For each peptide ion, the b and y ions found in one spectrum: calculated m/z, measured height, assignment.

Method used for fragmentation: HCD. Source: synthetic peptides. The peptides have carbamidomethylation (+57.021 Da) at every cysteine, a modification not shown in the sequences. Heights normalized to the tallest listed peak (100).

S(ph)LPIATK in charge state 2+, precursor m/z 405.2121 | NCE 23
147.113 : 2 (y1)
248.160 : 2 (y2)
265.171 : 78 (y5++)
281.090 : 3 (b2)
319.198 : 5 (y3)
432.282 : 5 (y4)
529.334 : 100 (y5)
642.419 : 2 (y6)

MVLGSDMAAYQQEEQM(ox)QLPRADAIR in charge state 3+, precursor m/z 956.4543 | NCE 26
175.119 : 16 (y1)
231.116 : 100 (b2)
344.200 : 19 (b3)
359.240 : 28 (y3)
399.733 : 12 (y7++)
401.222 : 7 (b4)
520.304 : 5 (y9++)
603.281 : 11 (b6)
657.851 : 5 (y11++)
722.372 : 12 (y12++)
850.923 : 21 (y14++)
876.395 : 9 (b9)
914.952 : 28 (y15++)
996.484 : 54 (y16++)
1032.002 : 60 (y17++)
1067.521 : 42 (y18++)
1133.041 : 19 (y19++)
1190.555 : 23 (y20++)
1234.071 : 25 (y21++)
1255.061 : 7 (b22++)
1262.581 : 47 (y22++)
1319.123 : 37 (y23++)
1368.658 : 5 (y24++)

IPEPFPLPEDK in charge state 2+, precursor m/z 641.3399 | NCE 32
147.113 : 6 (y1)
211.144 : 20 (b2)
262.140 : 16 (y2)
340.187 : 20 (b3)
349.690 : 6 (y6++)
391.182 : 2 (y3)
423.224 : 4 (y7++)
437.239 : 4 (b4)
471.750 : 32 (y8++)
488.235 : 61 (y4)
536.271 : 1 (y9++)
584.308 : 5 (b5)
584.798 : 30 (y10++)
601.319 : 4 (y5)
681.361 : 8 (b6)
698.372 : 75 (y6)
794.445 : 7 (b7)
845.440 : 12 (y7)
942.493 : 100 (y8)
1020.540 : 3 (b9)
1071.536 : 14 (y9)
1135.567 : 2 (b10)
1168.589 : 9 (y10)

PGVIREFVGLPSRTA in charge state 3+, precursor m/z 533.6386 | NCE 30
155.081 : 8 (b2)
254.150 : 4 (b3)
266.148 : 42 (y5++)
322.690 : 2 (y6++)
326.692 : 4 (b6++)
400.227 : 19 (b7++)
400.735 : 7 (y8++)
434.236 : 7 (y4)
449.761 : 7 (b8++)
478.272 : 16 (b9++)
523.335 : 1 (b5)
531.289 : 100 (y5)
534.814 : 7 (b10++)
616.841 : 4 (y11++)
644.373 : 5 (y6)
652.378 : 2 (b6)
673.383 : 16 (y12++)
701.394 : 34 (y7)
722.917 : 14 (y13++)
751.428 : 69 (y14++)
799.446 : 11 (b7)
800.462 : 8 (y8)
898.515 : 5 (b8)
955.536 : 34 (b9)
1068.620 : 8 (b10)